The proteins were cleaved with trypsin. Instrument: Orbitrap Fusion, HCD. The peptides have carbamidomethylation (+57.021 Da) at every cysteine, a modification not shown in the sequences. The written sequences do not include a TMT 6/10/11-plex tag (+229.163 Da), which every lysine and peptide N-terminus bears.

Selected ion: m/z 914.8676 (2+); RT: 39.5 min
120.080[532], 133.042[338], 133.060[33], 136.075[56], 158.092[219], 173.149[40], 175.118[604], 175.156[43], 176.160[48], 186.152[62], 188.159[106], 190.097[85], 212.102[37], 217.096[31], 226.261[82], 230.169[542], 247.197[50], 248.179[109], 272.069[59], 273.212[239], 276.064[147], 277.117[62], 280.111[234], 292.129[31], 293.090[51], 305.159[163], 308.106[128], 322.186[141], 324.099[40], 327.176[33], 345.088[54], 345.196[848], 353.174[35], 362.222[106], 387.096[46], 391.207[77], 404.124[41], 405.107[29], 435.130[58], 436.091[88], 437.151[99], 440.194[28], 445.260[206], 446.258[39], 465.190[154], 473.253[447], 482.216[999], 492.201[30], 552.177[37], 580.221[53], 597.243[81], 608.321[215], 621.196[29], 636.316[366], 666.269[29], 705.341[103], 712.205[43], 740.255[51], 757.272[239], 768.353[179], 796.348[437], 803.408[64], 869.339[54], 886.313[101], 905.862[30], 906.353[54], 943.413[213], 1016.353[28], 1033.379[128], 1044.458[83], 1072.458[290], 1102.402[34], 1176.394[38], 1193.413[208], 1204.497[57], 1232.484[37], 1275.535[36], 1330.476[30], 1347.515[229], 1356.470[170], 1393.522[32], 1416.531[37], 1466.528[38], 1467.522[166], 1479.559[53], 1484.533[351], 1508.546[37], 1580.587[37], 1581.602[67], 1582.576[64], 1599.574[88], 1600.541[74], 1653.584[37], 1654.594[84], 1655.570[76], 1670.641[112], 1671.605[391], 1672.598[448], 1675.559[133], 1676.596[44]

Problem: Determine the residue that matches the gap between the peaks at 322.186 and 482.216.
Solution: It works out to 160.030, which fits cysteine (C) with carbamidomethylation (residue mass 160.031).

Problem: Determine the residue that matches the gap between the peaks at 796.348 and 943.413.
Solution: The residue matching the gap of 147.065 is phenylalanine (F), residue mass 147.068.

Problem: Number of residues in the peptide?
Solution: A total of 11 residues.

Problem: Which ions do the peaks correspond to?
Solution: y1 +R = 175.118 | y2 +F = 322.186 | y3 +C = 482.216 | y4 +D = 597.243 | y5 +C = 757.272 | y6 +E = 886.313 | y7 +F = 1033.379 | y8 +C = 1193.413 | y9 +Y = 1356.470 | y10 +Q = 1484.533 | b1 +D = 345.196 | b2 +Q = 473.253 | b3 +Y = 636.316 | b4 +C = 796.348 | b5 +F = 943.413 | b6 +E = 1072.458 | b7 +C = 1232.484 | b8 +D = 1347.515 | y1-NH3 = 158.092 | y2-NH3 = 305.159 | y3-NH3 = 465.190 | y4-NH3 = 580.221 | y7-NH3 = 1016.353 | y8-NH3 = 1176.394 | y10-H2O = 1466.528 | b8-NH3 = 1330.476 | a2 = 445.260 | a3 = 608.321 | a4 = 768.353 | a6 = 1044.458 | a7 = 1204.497 | parent-H2O++ = 905.862 | parent-NH3++ = 906.353 | internal CD = 276.064 | internal FE = 277.117 | internal CF-CO = 280.111 | internal QY = 292.129 | internal CF = 308.106 | internal YC = 324.099 | internal ECD-H2O = 387.096 | internal ECD = 405.107 | internal CDC = 436.091 | internal FECD = 552.177 | imm(F) = 120.080 | imm(C(cam)) = 133.042 | imm(Y) = 136.075 | cleaved tag = 230.169

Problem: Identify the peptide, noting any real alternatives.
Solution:
  DQYCFECDCFR 0.99

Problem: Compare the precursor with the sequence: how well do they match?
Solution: Calculation gives m/z 914.8682, hence an error of -0.6 ppm.

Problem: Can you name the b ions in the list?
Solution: b1, b2, b3, b4, b5, b6, b7 and b8.